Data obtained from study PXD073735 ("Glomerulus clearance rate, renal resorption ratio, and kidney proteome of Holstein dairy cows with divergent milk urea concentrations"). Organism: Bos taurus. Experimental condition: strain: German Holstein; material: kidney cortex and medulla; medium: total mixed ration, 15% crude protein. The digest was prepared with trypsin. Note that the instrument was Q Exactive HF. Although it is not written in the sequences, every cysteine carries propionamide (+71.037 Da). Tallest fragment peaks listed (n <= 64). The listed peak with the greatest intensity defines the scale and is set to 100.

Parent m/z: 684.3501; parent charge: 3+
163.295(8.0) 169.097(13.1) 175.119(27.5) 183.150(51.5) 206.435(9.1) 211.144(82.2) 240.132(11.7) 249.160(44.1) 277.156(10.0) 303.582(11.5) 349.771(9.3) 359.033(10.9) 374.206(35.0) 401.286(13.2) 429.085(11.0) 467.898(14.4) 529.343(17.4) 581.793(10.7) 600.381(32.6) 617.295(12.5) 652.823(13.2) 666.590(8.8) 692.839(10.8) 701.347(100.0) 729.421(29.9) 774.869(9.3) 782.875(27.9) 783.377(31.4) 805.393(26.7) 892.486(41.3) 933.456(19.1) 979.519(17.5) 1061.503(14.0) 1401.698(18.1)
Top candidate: LYPLYPAATQQGTTHAYR, probability 99%
Modifications: none
Elemental formula: C94H139N25O27
Precursor mass error: +0.6 ppm
Intensity explained: 68%
From protein: CLRN3 protein (CLRN3, A6H7D9)
Position in protein: 164-181
Taxon: Bos taurus
Measured neutral mass: 2050.028 Da
Interpreted peaks:
701.347	y13++
211.144	internal PL
183.150	internal PL-CO
249.160	a2
374.206	b3
783.377	y14++ isotope
782.875	y14++
175.119	y1
805.393	y7
933.456	y8
1401.698	y13
1061.503	y9
652.823	y12++
169.097	internal PA
617.295	y11++
692.839	y13-NH3++
581.793	y10++
277.156	b2